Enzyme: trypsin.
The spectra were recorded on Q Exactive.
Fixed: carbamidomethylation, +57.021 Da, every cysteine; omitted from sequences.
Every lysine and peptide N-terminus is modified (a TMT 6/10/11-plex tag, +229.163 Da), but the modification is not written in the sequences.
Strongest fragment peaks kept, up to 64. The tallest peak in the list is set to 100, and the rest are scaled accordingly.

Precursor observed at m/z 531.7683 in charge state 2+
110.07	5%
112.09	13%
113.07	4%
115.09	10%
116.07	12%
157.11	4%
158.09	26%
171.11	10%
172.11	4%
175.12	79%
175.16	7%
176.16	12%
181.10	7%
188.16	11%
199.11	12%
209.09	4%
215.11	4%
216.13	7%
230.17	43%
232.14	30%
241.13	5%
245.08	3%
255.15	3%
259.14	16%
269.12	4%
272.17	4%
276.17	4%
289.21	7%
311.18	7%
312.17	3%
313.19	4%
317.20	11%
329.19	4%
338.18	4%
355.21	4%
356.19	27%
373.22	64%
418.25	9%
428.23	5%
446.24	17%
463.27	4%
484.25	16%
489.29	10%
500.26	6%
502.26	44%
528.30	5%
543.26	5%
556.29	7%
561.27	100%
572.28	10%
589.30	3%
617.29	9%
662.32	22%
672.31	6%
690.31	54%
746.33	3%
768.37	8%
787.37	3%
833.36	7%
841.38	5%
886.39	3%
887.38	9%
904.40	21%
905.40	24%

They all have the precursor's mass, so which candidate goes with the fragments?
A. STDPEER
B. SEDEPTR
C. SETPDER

(B)
Matched b and y fragment ions: 4 for A, 11 for B and 5 for C.

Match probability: 99%
Assigned peaks: 561.27: b3; 175.12: y1; 373.22: y3; 690.31: b4; 502.26: y4; 230.17: whole tag; 356.19: y3-NH3; 158.09: y1-NH3; 662.32: a4; 446.24: b2; 484.25: y4-H2O; 259.14: y2-NH3; 112.09: R-NH3 immonium; 199.11: int. PT; 317.20: b1; 171.11: int. PT-CO; 418.25: a2; 617.29: y5; 289.21: a1; 181.10: int. PT-H2O; 672.31: b4-H2O; 543.26: b3-H2O; 428.23: b2-H2O; 355.21: y3-H2O; 157.11: y1-H2O; 276.17: y2; 746.33: y6; 787.37: b5; 245.08: int. ED